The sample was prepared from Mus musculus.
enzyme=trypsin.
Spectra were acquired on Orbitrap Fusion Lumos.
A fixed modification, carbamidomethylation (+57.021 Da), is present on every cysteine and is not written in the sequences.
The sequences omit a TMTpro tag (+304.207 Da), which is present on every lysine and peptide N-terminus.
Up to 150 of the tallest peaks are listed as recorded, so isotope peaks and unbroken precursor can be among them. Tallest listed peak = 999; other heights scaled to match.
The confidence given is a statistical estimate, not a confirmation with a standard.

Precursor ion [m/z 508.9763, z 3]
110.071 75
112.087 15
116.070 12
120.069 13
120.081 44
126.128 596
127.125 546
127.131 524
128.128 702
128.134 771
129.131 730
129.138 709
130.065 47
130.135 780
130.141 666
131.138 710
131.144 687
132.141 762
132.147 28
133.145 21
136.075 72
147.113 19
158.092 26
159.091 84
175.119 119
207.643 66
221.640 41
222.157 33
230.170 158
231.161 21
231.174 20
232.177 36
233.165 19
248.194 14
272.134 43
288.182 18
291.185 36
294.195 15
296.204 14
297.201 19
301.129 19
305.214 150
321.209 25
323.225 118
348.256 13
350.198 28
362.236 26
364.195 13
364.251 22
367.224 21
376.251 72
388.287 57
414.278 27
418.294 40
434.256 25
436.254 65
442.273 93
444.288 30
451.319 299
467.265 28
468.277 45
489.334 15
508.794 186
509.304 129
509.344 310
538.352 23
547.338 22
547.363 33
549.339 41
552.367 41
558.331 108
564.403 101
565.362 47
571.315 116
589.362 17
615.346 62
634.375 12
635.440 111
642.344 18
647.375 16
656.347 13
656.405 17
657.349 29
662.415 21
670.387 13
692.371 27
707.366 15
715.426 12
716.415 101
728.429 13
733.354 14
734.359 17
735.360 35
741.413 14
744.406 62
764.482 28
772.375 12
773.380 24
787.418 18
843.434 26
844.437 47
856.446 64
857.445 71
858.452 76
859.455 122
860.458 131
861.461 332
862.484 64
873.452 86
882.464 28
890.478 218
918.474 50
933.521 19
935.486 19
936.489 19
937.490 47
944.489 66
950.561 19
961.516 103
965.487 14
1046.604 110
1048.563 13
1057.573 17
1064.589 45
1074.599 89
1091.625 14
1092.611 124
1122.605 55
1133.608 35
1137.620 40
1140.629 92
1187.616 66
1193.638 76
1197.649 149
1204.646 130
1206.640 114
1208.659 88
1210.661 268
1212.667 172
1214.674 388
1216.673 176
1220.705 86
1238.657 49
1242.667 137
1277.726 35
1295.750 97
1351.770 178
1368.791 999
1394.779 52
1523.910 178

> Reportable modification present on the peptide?
No reportable modification.

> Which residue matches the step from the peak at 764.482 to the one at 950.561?
With a residue mass of 186.079, tryptophan (W) matches the gap of 186.079.

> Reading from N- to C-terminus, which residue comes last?
Lysine, written K.

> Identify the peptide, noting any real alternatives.
RNWEALK (99%)

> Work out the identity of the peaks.
112.087 -> R-NH3 immonium, 126.128 -> reporter ion, 127.125 -> reporter ion, 127.131 -> reporter ion, 128.128 -> reporter ion, 128.134 -> reporter ion, 129.131 -> reporter ion, 129.138 -> reporter ion, 130.135 -> reporter ion, 130.141 -> reporter ion, 131.138 -> reporter ion, 131.144 -> reporter ion, 132.141 -> reporter ion, 132.147 -> reporter ion, 133.145 -> reporter ion, 159.091 -> W immonium, 231.161 -> b1²⁺, 288.182 -> b2²⁺, 305.214 -> whole tag, 451.319 -> y1, 547.363 -> a2, 558.331 -> b2-NH3, 564.403 -> y2, 635.440 -> y3, 744.406 -> b3-NH3, 764.482 -> y4, 862.484 -> a4, 873.452 -> b4-NH3, 890.478 -> b4, 933.521 -> a5, 944.489 -> b5-NH3, 950.561 -> y5, 961.516 -> b5, 1046.604 -> a6, 1057.573 -> b6-NH3, 1074.599 -> b6

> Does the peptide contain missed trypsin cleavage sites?
Yes, 1; the enzyme did not cut after R1.

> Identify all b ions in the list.
b1, b2, b4, b5 and b6.

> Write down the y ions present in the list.
y1, y2, y3, y4 and y5.

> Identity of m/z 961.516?
Peak at m/z 961.516, assigned b5: the first 5 residues (RNWEA), charge 1+.